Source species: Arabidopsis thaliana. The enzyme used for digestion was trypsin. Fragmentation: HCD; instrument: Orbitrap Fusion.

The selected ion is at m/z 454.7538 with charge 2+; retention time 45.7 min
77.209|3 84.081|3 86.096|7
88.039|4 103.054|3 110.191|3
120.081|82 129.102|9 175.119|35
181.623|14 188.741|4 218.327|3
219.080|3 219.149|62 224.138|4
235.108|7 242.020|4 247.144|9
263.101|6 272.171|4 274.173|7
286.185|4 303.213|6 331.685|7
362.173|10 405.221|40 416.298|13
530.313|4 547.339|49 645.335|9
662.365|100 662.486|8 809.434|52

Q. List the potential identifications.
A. VFDMLKR
Confidence in the match: 0.99
Not ruled out: none

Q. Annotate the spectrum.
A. {"175.12": "y1", "303.21": "y2", "416.30": "y3", "547.34": "y4", "274.17": "y4(2+)", "662.37": "y5", "331.69": "y5(2+)", "809.43": "y6", "405.22": "y6(2+)", "247.14": "b2", "362.17": "b3", "286.19": "y2-NH3", "530.31": "y4-NH3", "645.34": "y5-NH3", "219.15": "a2", "235.11": "internal-FD-CO", "263.10": "internal-FD", "84.08": "imm. K-NH3", "86.10": "imm. L/I", "88.04": "imm. D", "120.08": "imm. F"}

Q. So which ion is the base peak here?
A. The ion y5 gives the peak at m/z 662.365; it corresponds to the last 5 residues (DMLKR), charge 1+.

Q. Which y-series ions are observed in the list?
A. y1, y2, y3, y4, y5 and y6.

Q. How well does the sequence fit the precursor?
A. The expected m/z is 454.7548, making the error -2.1 ppm.

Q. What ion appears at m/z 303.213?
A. The annotation at m/z 303.213 is y2, which stands for the last 2 residues (KR), charge 1+.